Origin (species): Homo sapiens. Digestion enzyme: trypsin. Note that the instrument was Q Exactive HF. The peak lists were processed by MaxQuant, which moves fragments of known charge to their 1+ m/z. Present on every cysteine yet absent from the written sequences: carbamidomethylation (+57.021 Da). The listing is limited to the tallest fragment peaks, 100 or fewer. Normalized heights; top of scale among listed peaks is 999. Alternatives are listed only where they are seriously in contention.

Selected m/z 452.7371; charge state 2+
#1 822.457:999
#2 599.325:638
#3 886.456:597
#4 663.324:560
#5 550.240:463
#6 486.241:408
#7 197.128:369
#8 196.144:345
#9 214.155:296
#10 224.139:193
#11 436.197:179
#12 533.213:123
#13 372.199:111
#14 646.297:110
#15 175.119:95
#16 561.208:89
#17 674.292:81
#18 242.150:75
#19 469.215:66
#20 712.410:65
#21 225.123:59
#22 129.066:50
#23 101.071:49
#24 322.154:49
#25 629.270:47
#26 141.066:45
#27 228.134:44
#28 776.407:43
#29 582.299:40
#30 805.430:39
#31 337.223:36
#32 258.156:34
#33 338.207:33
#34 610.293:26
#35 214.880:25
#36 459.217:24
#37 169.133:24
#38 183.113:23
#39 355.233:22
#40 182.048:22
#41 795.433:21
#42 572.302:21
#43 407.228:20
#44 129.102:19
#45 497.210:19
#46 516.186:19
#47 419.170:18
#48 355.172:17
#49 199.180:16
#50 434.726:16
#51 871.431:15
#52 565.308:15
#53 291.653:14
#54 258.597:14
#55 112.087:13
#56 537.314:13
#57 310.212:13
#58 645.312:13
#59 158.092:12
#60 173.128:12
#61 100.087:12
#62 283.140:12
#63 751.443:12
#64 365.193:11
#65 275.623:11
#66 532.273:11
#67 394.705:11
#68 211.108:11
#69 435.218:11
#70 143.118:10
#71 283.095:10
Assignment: QLLNNM(ox)R
Conf.: 99%
Alternatives: none
PTMs: oxidation on M6
Intensity explained: 53%
Bond coverage: 6 of 6
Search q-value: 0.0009
Termini: one end was not made by the enzyme
Fragment assignments: 101.071 a1; 112.087 Imm-R-NH3; 158.092 y1-NH3; 175.119 y1; 214.155 a2; 224.139 b2-H2O; 225.123 b2-NH3; 242.150 b2; 258.156 y2-CH4SO; 275.623 y4++; 322.154 y2; 337.223 b3-H2O; 338.207 b3-NH3; 355.233 b3; 372.199 y3-CH4SO; 419.170 y3-NH3; 436.197 y3; 486.241 y4-CH4SO; 533.213 y4-NH3; 550.240 y4; 565.308 b5-H2O; 599.325 y5-CH4SO; 646.297 y5-NH3; 663.324 y5; 712.410 y6-CH4SO; 776.407 y6